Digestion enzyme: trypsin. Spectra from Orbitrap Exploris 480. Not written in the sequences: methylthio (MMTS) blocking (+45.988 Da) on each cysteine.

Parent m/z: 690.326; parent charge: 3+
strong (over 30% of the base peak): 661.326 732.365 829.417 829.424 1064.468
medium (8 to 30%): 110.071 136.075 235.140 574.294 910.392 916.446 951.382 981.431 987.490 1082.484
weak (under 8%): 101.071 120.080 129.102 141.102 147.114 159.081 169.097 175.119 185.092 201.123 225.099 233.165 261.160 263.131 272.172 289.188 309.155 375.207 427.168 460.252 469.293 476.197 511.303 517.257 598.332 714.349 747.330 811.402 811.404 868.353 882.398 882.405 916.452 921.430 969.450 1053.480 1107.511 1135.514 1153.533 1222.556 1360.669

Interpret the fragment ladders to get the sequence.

Neutral mass 2067.956 Da (precursor m/z 690.326, 3+).

Series: y; read from: C-terminus; start: water plus a proton (19.018):
y1 175.119: +156.101 = R
y2 272.172: +97.053 = P
y4 460.252: +188.080 = tentatively G + M, or S + T, order unknown
y5 574.294: +114.042 = N
y6 661.326: +87.032 = S
y7 732.365: +71.039 = A
y8 829.417: +97.052 = P
y9 916.446: +87.029 = S
y10 987.490: +71.044 = A
Intact peptide (MH+) less the final y ion: 1081.47 = an unassigned stretch

b series from the N-terminal end, starting value H+ (1.007):
b2 261.160: +260.153 = tentatively F + L/I, order unknown
b4 511.303: +250.143 = tentatively H + L/I, order unknown
b5 598.332: +87.029 = S
b6 747.330: +148.998 = C(+45.99)
b7 910.392: +163.062 = Y
b8 981.431: +71.039 = A
b9 1082.484: +101.053 = T
b10 1153.533: +71.049 = A

What the steps support is [260.153][250.143]SCYATASPASN[188.080]PR; they leave the rest open.

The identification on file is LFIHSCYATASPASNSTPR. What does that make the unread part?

260.153 Da is LF, whose residues add up to 260.152.
250.143 Da is IH, whose residues add up to 250.143.
188.080 Da is ST, whose residues add up to 188.080.
Peptide mass: 2067.951 Da (calculated).

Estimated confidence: confident, 99%
Explained peaks:
110.07 → immonium H
120.08 → immonium F
136.08 → immonium Y
141.10 → internal-PA-CO
169.10 → internal-PA
175.12 → y1
185.09 → internal-SP
225.10 → internal-HS
233.17 → a2
261.16 → b2
272.17 → y2
460.25 → y4
511.30 → b4
574.29 → y5
598.33 → b5
661.33 → y6
714.35 → y7-H2O
732.37 → y7
747.33 → b6
811.40 → y8-H2O
829.42 → y8
882.40 → a7
910.39 → b7
916.45 → y9
981.43 → b8
987.49 → y10
1064.47 → b9-H2O
1082.48 → b9
1135.51 → b10-H2O
1153.53 → b10